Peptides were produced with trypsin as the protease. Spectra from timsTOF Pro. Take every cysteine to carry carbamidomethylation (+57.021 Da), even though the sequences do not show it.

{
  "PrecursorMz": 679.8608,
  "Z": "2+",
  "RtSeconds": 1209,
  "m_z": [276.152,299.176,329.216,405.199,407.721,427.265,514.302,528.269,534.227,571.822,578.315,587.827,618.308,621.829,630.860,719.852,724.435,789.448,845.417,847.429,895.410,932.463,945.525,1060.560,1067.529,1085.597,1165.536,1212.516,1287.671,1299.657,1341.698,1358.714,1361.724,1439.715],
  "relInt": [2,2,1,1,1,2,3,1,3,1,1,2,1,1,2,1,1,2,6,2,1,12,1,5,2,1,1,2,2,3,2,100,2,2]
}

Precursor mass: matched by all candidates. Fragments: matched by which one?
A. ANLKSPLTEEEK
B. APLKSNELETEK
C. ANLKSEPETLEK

Answer: A (ANLKSPLTEEEK). b and y ions matched to peaks: 10 for A, 2 for B and 8 for C.

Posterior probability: 99%
Peak identities: 1358.71: precursor; 932.46: y(8); 845.42: y(7); 1060.56: y(9); 514.30: b(5); 276.15: y(2); 299.18: b(3); 1287.67: y(11); 427.27: b(4); 329.22: internal LKS; 724.44: b(7); 405.20: y(3); 578.32: y(10)-H2O(2+)